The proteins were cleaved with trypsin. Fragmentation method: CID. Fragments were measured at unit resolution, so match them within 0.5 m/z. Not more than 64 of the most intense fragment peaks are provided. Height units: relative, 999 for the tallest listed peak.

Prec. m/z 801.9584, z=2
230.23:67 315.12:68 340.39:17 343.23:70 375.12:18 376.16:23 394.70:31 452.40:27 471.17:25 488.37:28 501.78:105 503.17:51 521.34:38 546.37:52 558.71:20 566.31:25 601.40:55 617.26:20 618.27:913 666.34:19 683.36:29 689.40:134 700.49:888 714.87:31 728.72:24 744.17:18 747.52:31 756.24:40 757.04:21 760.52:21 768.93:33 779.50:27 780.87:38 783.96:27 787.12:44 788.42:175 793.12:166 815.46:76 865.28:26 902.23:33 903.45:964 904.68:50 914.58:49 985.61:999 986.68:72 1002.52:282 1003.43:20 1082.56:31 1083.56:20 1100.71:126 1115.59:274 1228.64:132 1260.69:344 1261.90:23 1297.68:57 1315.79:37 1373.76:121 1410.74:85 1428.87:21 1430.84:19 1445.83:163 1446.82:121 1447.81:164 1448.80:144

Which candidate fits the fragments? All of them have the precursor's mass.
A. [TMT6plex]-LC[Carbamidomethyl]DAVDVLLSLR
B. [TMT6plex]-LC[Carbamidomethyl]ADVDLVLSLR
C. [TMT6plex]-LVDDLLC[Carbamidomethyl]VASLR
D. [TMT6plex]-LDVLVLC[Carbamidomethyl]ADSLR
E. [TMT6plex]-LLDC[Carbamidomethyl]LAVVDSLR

Best fit: A

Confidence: near certain, 99%
Peak annotations:
| m/z | ion |
|---|---|
| 985.61 | y9 |
| 903.45 | b6 |
| 618.27 | b3 |
| 700.49 | y6 |
| 1260.69 | y11 |
| 1002.52 | b7 |
| 1115.59 | b8 |
| 788.42 | b5 |
| 793.12 | precursor-H2O²⁺ |
| 689.40 | b4 |
| 1228.64 | b9 |
| 1100.71 | y10 |
| 1410.74 | b11-H2O |
| 815.46 | y7 |
| 986.68 | y9 13C |
| 343.23 | b1 |
| 1297.68 | b10-H2O |
| 601.40 | y5 |
| 503.17 | b2 |
| 914.58 | y8 |
| 1315.79 | b10 |
| 1082.56 | y10-H2O |
| 683.36 | y6-NH3 |
| 488.37 | y4 |
| 1428.87 | b11 |
| 760.52 | a5 |
| 1003.43 | b7 13C |